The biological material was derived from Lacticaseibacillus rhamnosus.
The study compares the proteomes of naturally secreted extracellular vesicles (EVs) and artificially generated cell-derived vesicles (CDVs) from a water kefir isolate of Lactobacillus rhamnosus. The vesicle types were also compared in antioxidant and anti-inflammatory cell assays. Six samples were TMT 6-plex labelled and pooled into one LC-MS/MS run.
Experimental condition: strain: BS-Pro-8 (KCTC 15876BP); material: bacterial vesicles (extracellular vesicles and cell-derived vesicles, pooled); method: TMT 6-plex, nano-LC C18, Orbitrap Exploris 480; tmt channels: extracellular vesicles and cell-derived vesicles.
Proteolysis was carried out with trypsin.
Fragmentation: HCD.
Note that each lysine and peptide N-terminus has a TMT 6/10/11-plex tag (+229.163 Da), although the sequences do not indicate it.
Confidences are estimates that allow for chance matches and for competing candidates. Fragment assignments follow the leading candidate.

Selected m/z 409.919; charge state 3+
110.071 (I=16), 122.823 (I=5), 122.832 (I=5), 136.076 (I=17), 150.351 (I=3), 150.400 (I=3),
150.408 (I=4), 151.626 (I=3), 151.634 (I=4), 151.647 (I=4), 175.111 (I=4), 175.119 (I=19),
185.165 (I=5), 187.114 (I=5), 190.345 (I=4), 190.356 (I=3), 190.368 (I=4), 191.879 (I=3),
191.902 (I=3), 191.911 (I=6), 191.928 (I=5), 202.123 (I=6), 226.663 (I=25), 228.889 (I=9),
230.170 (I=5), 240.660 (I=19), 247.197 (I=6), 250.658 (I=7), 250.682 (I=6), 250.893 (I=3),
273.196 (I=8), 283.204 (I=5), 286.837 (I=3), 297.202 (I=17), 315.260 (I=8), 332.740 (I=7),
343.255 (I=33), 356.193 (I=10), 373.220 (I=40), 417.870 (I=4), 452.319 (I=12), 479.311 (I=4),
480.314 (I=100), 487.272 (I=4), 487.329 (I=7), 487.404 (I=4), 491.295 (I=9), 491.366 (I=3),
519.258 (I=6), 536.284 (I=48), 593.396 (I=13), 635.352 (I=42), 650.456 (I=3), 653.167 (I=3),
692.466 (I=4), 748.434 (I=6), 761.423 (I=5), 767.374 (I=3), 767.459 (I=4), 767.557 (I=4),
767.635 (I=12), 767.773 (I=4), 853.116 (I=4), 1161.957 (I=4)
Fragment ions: 480.31 -> b2, 536.28 -> y4, 635.35 -> y5, 373.22 -> y3, 343.26 -> b1, 240.66 -> b2++, 175.12 -> y1, 297.20 -> b3++, 136.08 -> immonium Y, 110.07 -> immonium H, 593.40 -> b3, 452.32 -> a2, 356.19 -> y3-NH3, 315.26 -> a1, 748.43 -> y6, 519.26 -> y4-NH3, 230.17 -> whole tag, 187.11 -> y3++, 692.47 -> b4
ID: LHIVYPTR 0.99
Modified residues: only the fixed ones
Theoretical neutral mass: 1226.7338 Da
Intensity explained: 64%
Bonds covered: 6 of 7
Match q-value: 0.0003
Protein: Probable potassium transport system protein Kup (kup, A0A0M2FYX8)
Residues: 340-347
Organism: Lacticaseibacillus rhamnosus
Residues whose order the peaks leave open: P6-T7